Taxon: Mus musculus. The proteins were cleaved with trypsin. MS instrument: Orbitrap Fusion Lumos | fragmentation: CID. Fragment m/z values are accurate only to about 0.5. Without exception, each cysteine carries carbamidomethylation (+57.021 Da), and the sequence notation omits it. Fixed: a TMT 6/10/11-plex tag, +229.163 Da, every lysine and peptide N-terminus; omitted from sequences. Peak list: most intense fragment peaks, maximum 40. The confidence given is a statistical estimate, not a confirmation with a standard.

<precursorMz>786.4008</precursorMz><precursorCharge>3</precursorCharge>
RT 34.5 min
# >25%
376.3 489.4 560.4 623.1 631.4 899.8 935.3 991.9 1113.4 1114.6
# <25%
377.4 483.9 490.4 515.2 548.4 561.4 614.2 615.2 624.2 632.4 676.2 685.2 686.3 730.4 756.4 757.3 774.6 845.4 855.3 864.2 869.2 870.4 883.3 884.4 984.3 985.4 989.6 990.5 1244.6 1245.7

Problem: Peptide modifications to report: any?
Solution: No, nothing to report.

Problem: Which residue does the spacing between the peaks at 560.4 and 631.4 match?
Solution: The two peaks differ by 71.0; this matches alanine (A), residue mass 71.0.

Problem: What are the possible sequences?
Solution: {"CAYCVTEPSAGSDVAAIK": "near certain"}

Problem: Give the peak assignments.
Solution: 376.3 y1, 377.4 y1 isotope, 489.4 y2, 490.4 y2 isotope, 560.4 y3, 561.4 y3 isotope, 623.1 y11 2+, 631.4 y4, 632.4 y4 isotope, 685.2 b10 2+, 730.4 y5, 845.4 y6, 864.2 b14 2+, 883.3 b5, 884.4 b5 isotope, 899.8 b15 2+, 935.3 b16 2+, 989.6 y8, 991.9 b17 2+, 1113.4 b7, 1244.6 y11

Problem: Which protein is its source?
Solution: Medium-chain specific acyl-CoA dehydrogenase, mitochondrial (Acadm, P45952), residues 156 to 173.

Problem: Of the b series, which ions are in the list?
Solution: b5, b7, b10, b14, b15, b16 and b17.

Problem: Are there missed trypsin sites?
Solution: Zero.

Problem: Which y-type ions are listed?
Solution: y1, y2, y3, y4, y5, y6, y8 and y11.